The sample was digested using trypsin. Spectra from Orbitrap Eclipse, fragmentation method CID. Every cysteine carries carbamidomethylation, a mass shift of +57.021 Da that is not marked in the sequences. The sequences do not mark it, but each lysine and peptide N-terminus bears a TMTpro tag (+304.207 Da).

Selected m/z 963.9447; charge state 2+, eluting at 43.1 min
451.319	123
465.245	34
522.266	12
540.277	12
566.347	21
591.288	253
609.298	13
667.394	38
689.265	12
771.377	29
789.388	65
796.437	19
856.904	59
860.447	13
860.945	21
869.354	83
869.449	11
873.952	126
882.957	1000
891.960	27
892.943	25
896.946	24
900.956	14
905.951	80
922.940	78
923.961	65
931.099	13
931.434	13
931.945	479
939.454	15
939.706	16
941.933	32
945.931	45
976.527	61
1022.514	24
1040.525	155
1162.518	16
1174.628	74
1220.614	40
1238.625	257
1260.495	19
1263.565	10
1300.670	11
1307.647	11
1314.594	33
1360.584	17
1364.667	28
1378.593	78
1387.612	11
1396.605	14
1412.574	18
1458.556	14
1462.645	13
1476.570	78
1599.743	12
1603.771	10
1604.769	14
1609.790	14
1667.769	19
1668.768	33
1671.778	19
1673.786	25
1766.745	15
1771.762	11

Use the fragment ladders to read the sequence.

The uncharged mass of the precursor at m/z 963.9447 (2+) is 1925.875 Da.

From a start of water plus a proton (19.018), the y ions read from the C-terminal end:
y1 451.319: +432.301 = K(+304.21)
y2 566.347: +115.028 = D
y3 667.394: +101.047 = T
y4 796.437: +129.043 = E
y6 1040.525: +244.088 = a gap (could be D + E, or M(+15.99) + P, in either order)
y8 1238.625: +198.100 = a gap (could be P + T, in either order)
y? 1462.645: +224.020 = a gap that this step does not resolve
Whole peptide (MH+) minus the last y ion: 464.24 = C(+57.02) with the terminal +304.21

b ladder as read from the N-terminus, with a proton (1.007) as the base:
b1 465.245: +464.238 = C(+57.02) with the terminal +304.21
b2 522.266: +57.021 = G
b3 689.265: +166.999 = S(+79.97)
b? 1260.495: +571.230 = a gap that this step does not resolve
b? 1476.570: +216.075 = a gap (could be D + T, or E + S, in either order)
From: last b ion; to: whole peptide (MH+ - H2O); difference: 432.30 = K(+304.21)

Partial sequence: CGS(ph)(198.100 Da)(244.088 Da)ETDK.

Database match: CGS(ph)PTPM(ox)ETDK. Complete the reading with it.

The gap of 198.100 is PT, calculated 198.100.
The gap of 244.088 is PM(ox), calculated 244.088.
Total: 1925.876 Da calculated, 1925.875 Da from the precursor.

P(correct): 0.98
Fragment ions:
451.319: y1
566.347: y2
667.394: y3
796.437: y4
1040.525: y6
1238.625: y8
1462.645: y10
465.245: b1
522.266: b2
689.265: b3
1260.495: b8
1476.570: b10
976.527: y6-CH4SO
1022.514: y6-H2O
1174.628: y8-CH4SO
1220.614: y8-H2O
1307.647: y9-H3PO4
1387.612: y9-H2O
1364.667: y10-H3PO4
591.288: b3-H3PO4
789.388: b5-H3PO4
869.354: b5-H2O
1162.518: b8-H3PO4
1263.565: b9-H3PO4
1378.593: b10-H3PO4
1412.574: b10-CH4SO
1458.556: b10-H2O
931.945: parent-CH4SO^2